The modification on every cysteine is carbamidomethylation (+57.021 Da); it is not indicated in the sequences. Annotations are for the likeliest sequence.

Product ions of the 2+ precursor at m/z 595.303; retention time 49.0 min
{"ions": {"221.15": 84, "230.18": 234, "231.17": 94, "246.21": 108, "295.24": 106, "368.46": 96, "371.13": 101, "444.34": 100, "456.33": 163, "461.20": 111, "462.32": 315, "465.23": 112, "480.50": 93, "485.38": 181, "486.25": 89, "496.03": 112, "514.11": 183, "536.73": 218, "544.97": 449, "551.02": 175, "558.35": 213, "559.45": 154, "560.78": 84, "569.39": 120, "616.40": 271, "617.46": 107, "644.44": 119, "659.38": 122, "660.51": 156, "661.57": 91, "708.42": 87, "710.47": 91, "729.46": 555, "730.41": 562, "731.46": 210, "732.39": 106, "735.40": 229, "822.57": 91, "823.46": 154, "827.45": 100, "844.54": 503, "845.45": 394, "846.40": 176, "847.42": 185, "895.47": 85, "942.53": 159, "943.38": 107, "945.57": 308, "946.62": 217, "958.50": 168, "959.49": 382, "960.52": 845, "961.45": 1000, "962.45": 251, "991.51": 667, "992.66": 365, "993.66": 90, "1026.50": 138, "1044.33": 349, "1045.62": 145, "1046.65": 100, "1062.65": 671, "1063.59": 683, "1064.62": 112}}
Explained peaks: no assignments
Potential peptides: no confident match

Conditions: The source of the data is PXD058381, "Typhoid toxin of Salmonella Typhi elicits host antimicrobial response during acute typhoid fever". This sample is of Homo sapiens origin. Recorded for this sample: material: blood plasma, immunodepleted of 14 abundant proteins. The sample was digested using trypsin. The measurements used LTQ Orbitrap Elite as the mass spectrometer and CID for fragmentation. The fragment scans are low resolution (about ±0.5 m/z).